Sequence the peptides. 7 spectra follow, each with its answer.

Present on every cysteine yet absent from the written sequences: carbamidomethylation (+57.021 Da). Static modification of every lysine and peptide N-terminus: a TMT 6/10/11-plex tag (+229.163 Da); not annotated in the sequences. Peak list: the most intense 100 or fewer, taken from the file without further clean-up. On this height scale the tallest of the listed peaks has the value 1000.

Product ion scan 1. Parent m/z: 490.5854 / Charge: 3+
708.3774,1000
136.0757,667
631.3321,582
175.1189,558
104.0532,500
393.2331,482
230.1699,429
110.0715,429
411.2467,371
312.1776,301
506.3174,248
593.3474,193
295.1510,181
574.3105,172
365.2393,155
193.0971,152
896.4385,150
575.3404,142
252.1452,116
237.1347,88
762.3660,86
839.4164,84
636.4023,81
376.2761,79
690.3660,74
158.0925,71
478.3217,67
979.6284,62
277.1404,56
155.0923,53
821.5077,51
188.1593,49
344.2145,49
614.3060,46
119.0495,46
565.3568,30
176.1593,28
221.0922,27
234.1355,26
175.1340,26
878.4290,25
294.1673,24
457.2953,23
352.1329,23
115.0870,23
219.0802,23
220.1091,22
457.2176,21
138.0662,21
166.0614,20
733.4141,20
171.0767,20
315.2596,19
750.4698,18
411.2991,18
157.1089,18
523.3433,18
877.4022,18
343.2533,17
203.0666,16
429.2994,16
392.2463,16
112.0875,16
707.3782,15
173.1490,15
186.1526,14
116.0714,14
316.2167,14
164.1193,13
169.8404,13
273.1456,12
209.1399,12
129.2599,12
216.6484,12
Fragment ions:
- y1 +R, 175.12
- y2 +H, 312.18
- y3 +V, 411.25
- y4 +Y, 574.31
- y5 +G, 631.33
- y6 +M, 762.37
- y7 +D, 877.40
- b1 +Y, 393.23
- b2 +L, 506.32
- b3 +S, 593.35
- b4 +D, 708.38
- b5 +M, 839.42
- b6 +G, 896.44
- y1-H2O, 157.11
- y1-NH3, 158.09
- y2-H2O, 294.17
- y2-NH3, 295.15
- y5-NH3, 614.31
- b3-H2O, 575.34
- b4-H2O, 690.37
- b6-H2O, 878.43
- a1, 365.24
- a2, 478.32
- a3, 565.36
- internal-GY-CO, 193.10
- internal-SD, 203.07
- internal-VH-CO, 209.14
- internal-GY, 221.09
- internal-VH, 237.13
- internal-MGY, 352.13
- internal-GYVH, 457.22
- imm(M), 104.05
- imm(H), 110.07
- imm(R-NH3), 112.09
- imm(Y), 136.08
- whole tag, 230.17
Proposed sequence: YLSDMGYVHR
Probability: 99%

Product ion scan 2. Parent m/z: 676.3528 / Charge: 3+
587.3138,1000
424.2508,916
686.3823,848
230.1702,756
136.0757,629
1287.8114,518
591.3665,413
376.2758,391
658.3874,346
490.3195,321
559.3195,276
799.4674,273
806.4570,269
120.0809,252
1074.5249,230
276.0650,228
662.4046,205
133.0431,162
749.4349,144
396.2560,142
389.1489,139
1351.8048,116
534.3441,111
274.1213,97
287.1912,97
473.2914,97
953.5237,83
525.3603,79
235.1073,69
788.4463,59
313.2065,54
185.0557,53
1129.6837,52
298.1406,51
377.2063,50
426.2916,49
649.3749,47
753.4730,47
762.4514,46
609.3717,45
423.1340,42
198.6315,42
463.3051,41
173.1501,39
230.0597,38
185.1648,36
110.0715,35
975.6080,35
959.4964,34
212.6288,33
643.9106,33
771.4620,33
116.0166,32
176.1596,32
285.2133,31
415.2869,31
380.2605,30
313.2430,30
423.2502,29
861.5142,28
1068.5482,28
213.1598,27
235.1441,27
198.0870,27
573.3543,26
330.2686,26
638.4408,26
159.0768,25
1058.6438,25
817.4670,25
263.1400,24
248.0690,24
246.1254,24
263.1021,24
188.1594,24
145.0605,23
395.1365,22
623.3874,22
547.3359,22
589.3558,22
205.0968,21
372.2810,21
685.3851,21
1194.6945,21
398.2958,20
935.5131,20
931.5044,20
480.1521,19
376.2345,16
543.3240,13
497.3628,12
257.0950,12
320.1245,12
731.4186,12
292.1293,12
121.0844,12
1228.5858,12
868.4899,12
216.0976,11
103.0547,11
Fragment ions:
- y1 +K, 376.28
- y2 +N, 490.32
- y3 +T, 591.37
- y4 +A, 662.40
- y5 +S, 749.43
- y6 +G, 806.46
- y7 +F, 953.52
- y8 +D, 1068.55
- y9 +C, 1228.59
- b1 +G, 287.19
- b2 +H, 424.25
- b2++, 212.63
- b3 +Y, 587.31
- b4 +V, 686.38
- b5 +L, 799.47
- b6 +C, 959.50
- b7 +D, 1074.52
- y2-NH3, 473.29
- y3-H2O, 573.35
- y5-H2O, 731.42
- y6-H2O, 788.45
- y7-H2O, 935.51
- a2, 396.26
- a3, 559.32
- a4, 658.39
- a6, 931.50
- internal-GS, 145.06
- internal-SA, 159.08
- internal-VL-CO, 185.16
- internal-TN-H2O, 198.09
- internal-FG, 205.10
- internal-VL, 213.16
- internal-TN, 216.10
- internal-DF-CO, 235.11
- internal-YV-CO, 235.14
- internal-LC-CO, 246.13
- internal-CD-CO, 248.07
- internal-DF, 263.10
- internal-YV, 263.14
- internal-LC, 274.12
- internal-CD, 276.07
- internal-FGS, 292.13
- internal-DFG, 320.12
- internal-LCD, 389.15
- internal-CDF, 423.13
- internal-CDFG, 480.15
- imm(H), 110.07
- imm(F), 120.08
- imm(C(cam)), 133.04
- imm(Y), 136.08
- whole tag, 230.17
- imm(F) isotope, 121.08
Proposed sequence: GHYVLCDFGSATNK
Probability: 99%

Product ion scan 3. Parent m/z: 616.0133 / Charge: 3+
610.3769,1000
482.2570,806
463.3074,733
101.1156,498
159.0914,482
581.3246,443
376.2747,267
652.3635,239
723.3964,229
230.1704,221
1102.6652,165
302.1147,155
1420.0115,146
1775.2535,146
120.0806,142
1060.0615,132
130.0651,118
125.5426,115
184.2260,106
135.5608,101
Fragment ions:
- y1 +K, 376.27
- y2 +S, 463.31
- y3 +F, 610.38
- b2 +DH, 482.26
- b3 +V, 581.32
- b4 +A, 652.36
- b5 +A, 723.40
- internal-WD, 302.11
- imm(F), 120.08
- imm(W), 159.09
- whole tag, 230.17
Proposed sequence: DHVAAWDVIFSK
Probability: 99%

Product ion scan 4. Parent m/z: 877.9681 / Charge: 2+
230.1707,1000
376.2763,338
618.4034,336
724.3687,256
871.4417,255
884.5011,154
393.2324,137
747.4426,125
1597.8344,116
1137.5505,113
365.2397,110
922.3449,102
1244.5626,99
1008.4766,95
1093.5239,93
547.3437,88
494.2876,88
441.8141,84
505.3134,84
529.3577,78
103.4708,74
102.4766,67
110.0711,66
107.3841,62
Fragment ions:
- y1 +K, 376.28
- y2 +E, 505.31
- y3 +L, 618.40
- y4 +E, 747.44
- y5 +H, 884.50
- b1 +Y, 393.23
- b2 +T, 494.29
- b4 +TE, 724.37
- b5 +F, 871.44
- b7 +HE, 1137.55
- a1, 365.24
- imm(H), 110.07
- whole tag, 230.17
Proposed sequence: YTTEFHELEK
Probability: 99%

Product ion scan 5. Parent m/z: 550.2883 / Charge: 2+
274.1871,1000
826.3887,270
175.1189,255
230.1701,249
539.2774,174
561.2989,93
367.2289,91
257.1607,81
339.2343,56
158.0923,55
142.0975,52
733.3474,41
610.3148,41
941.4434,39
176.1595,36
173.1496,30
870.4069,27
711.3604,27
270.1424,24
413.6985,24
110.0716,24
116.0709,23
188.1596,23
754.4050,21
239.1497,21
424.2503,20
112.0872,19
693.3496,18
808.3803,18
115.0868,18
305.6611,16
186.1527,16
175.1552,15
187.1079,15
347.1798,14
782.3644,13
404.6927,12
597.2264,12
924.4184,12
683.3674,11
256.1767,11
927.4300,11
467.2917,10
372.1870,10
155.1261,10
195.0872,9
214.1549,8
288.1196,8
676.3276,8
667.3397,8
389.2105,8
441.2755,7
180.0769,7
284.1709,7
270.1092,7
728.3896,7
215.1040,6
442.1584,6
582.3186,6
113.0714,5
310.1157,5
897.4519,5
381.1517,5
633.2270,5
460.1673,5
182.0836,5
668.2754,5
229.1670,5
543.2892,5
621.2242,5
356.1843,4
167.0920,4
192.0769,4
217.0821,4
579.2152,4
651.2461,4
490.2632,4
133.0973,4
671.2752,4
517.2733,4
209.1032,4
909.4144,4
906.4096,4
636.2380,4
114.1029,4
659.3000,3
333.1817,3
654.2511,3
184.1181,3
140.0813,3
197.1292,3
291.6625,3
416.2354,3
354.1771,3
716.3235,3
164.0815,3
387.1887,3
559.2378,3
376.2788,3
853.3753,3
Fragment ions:
- y1 +R, 175.12
- y2 +V, 274.19
- y3 +D, 389.21
- y4 +T, 490.26
- y5 +A, 561.30
- y6 +D, 676.33
- y7 +G, 733.35
- b1 +H, 367.23
- b2 +G, 424.25
- b3 +D, 539.28
- b4 +A, 610.31
- b4++, 305.66
- b5 +T, 711.36
- b5++, 356.18
- b6 +D, 826.39
- b6++, 413.70
- y1-NH3, 158.09
- y2-H2O, 256.18
- y2-NH3, 257.16
- y3-NH3, 372.19
- y5-H2O, 543.29
- y6-NH3, 659.30
- y7-NH3, 716.32
- b5-H2O, 693.35
- b5-H2O++, 347.18
- b6-H2O, 808.38
- b6-H2O++, 404.69
- a1, 339.23
- a4, 582.32
- a5, 683.37
- internal-DV-CO, 187.11
- internal-DV, 215.10
- internal-TD, 217.08
- internal-DAT-H2O, 270.11
- internal-DAT, 288.12
- internal-ATDV, 387.19
- imm(H), 110.07
- imm(R-NH3), 112.09
- whole tag, 230.17
Proposed sequence: HGDATDVR
Probability: 99%

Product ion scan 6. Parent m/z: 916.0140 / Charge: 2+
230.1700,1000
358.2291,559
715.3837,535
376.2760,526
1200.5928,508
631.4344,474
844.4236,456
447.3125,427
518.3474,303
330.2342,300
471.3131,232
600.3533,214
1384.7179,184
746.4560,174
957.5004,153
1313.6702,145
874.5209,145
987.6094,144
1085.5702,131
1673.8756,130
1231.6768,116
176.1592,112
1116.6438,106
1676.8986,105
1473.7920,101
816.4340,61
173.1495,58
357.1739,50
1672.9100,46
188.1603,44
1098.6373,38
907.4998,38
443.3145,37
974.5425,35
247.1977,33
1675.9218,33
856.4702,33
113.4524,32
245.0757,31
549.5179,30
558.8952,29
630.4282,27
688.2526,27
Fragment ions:
- y1 +K, 376.28
- y2 +A, 447.31
- y3 +A, 518.35
- y4 +L, 631.43
- y5 +D, 746.46
- y6 +Q, 874.52
- y7 +L, 987.61
- y8 +E, 1116.64
- y9 +D, 1231.68
- y11 +LE, 1473.79
- b1 +Q, 358.23
- b2 +L, 471.31
- b3 +E, 600.35
- b4 +D, 715.38
- b5 +E, 844.42
- b6 +L, 957.50
- b7 +Q, 1085.57
- b8 +D, 1200.59
- b9 +L, 1313.67
- b10 +A, 1384.72
- y8-H2O, 1098.64
- a1, 330.23
- a2, 443.31
- a5, 816.43
- precursor-NH3++, 907.50
- internal-ED, 245.08
- internal-LQD, 357.17
- whole tag, 230.17
Proposed sequence: QLEDELQDLAAK
Probability: 99%

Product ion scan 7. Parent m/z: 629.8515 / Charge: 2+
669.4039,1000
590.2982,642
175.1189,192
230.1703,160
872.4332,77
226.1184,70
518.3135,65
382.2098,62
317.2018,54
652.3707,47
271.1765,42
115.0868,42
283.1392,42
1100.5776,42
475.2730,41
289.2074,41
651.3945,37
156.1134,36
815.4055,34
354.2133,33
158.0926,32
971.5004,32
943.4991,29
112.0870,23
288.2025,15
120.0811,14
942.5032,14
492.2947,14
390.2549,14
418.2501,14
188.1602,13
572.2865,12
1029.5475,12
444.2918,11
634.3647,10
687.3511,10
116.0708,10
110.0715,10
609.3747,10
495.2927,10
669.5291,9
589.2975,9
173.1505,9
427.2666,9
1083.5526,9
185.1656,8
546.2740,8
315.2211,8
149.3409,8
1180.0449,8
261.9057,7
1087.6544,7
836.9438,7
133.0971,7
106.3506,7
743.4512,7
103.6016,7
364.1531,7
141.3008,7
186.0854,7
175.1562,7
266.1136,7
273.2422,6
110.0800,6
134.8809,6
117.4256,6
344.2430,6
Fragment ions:
- y1 +R, 175.12
- y2 +I, 288.20
- y4 +GV, 444.29
- y6 +PQ, 669.40
- y9 +TGD, 942.50
- b1 +S, 317.20
- b2 +T, 418.25
- b3 +G, 475.27
- b4 +D, 590.30
- b5 +P, 687.35
- b6 +Q, 815.41
- b7 +G, 872.43
- b8 +V, 971.50
- y1-NH3, 158.09
- y2-NH3, 271.18
- y4-NH3, 427.27
- b4-H2O, 572.29
- a1, 289.21
- a2, 390.25
- a8, 943.50
- internal-QG, 186.09
- internal-PQ, 226.12
- internal-PQG, 283.14
- internal-PQGV, 382.21
- internal-PQGVI, 495.29
- imm(R-NH3), 112.09
- whole tag, 230.17
Proposed sequence: STGDPQGVIR
Probability: 99%

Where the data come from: The sample material stems from Homo sapiens. Proteins were proteolysed with trypsin.